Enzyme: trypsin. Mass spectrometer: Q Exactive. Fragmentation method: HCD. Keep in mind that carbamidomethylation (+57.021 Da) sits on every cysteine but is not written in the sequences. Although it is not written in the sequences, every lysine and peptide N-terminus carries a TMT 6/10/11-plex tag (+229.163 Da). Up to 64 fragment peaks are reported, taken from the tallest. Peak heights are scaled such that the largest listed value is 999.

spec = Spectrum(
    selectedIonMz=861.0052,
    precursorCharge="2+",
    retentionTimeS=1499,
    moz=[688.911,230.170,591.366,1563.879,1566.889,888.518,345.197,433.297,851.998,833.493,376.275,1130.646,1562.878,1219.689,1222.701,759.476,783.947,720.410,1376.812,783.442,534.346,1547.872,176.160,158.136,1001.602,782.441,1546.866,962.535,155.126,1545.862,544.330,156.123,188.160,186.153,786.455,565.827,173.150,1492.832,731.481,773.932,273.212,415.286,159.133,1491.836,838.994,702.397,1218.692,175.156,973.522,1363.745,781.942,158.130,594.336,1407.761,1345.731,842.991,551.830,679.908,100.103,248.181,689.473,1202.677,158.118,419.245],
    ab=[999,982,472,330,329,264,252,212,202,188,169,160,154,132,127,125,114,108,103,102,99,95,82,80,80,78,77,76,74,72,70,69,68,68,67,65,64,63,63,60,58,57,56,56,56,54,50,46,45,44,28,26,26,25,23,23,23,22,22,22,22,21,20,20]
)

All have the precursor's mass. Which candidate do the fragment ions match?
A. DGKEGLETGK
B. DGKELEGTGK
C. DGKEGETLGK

Answer: B, DGKELEGTGK. Count the b and y ions that match: 12 for A, 17 for B and 10 for C.

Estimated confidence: 99%
Explained peaks: cleaved tag at 230.170 | b1 at 345.197 | y1 at 376.275 | y2-18 at 415.286 | y2 at 433.297 | y3 at 534.346 | int. GKE at 544.330 | b6^2 at 565.827 | y4 at 591.366 | b7^2 at 594.336 | y9-18^2 at 679.908 | y9^2 at 688.911 | y5-18 at 702.397 | y5 at 720.410 | a3 at 731.481 | b3 at 759.476 | y6 at 833.493 | prec-18^2 at 851.998 | b4 at 888.518 | y7 at 962.535 | b5 at 1001.602 | b6 at 1130.646 | b9 at 1345.731 | y9 at 1376.812